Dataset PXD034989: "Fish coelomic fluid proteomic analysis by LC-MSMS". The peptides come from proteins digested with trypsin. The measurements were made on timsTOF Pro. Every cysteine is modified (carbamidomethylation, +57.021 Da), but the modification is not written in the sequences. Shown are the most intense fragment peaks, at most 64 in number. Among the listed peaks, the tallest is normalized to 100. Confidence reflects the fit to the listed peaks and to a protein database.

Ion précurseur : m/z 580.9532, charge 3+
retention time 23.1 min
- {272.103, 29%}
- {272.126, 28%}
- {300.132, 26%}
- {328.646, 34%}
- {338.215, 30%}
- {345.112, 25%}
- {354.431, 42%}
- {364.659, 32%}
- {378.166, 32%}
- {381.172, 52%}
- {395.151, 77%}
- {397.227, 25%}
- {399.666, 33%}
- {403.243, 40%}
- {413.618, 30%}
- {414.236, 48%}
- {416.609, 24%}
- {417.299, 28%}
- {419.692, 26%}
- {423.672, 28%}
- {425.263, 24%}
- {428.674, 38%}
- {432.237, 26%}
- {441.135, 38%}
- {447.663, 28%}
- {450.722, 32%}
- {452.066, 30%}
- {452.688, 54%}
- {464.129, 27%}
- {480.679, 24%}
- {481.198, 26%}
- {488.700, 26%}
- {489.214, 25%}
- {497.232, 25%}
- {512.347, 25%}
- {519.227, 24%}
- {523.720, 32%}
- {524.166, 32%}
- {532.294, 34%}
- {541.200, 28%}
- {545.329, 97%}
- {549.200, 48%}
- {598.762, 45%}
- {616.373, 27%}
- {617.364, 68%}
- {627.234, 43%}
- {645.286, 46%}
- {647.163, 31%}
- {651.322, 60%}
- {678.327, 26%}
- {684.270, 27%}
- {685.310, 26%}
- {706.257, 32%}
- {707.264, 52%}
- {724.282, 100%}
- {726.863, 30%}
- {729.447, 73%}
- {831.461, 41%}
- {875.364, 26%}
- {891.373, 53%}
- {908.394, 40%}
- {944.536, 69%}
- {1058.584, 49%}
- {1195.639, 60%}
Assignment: CKPCHNGGTLALLDGK (99%)
Monoisotopic mass: 1739.8447 Da | Precursor mass error: -4.0 ppm | Matched intensity: 28% | Backbone bonds with an ion: 9 of 15 | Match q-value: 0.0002 | Neutral mass: 1739.838 Da
Peak assignments: 432.237: y4 | 545.329: y5 | 616.373: y6 | 729.447: y7 | 944.536: y10 | 1058.584: y11 | 1195.639: y12 | 678.327: y13^2 | 726.863: y14^2 | 598.762: b11^2 | 414.236: y4-H2O | 272.103: b2-NH3 | 447.663: b8-NH3^2 | 395.151: internal-PCH